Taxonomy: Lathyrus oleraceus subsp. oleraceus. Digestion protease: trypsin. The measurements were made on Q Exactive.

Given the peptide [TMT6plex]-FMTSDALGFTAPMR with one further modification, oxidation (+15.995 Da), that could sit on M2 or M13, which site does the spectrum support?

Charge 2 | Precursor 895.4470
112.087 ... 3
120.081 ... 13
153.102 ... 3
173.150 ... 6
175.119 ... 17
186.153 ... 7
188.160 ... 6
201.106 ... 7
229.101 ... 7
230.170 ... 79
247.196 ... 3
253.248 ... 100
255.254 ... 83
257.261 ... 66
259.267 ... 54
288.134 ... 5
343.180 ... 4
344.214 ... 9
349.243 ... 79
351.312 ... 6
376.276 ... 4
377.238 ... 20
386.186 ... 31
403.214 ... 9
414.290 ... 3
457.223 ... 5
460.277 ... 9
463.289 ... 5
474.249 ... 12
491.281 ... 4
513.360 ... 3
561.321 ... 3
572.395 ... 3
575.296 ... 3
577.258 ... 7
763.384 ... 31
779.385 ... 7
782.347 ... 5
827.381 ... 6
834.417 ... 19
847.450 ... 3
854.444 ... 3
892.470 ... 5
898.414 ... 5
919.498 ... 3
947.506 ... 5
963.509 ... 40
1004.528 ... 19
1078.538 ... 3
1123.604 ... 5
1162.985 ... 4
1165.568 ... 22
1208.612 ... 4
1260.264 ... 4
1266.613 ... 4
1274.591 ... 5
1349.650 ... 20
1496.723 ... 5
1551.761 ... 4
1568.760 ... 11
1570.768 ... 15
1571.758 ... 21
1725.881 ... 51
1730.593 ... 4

[TMT6plex]-FM[Oxidation]TSDALGFTAPMR, with M2 as the site. Putting the modification on M2 matches y4 at 474.249, y9 at 963.509 and y11 at 1165.568; putting it on M13 does not.

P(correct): 99%
Peaks accounted for:
immonium R-NH3 112.09
immonium F 120.08
y1 175.12
cleaved tag 230.17
a1 349.24
b1 377.24
y3-NH3 386.19
y3 403.21
y4-NH3 457.22
b2-CH4SO 460.28
y4 474.25
b3-CH4SO 561.32
y5 575.30
b5-CH4SO 763.38
y7 779.39
b5 827.38
b6-CH4SO 834.42
y8 892.47
b6 898.41
b7-CH4SO 947.51
y9 963.51
b8-CH4SO 1004.53
y10 1078.54
y11 1165.57
y12 1266.61
y13-CH4SO 1349.65
b13-CH4SO 1551.76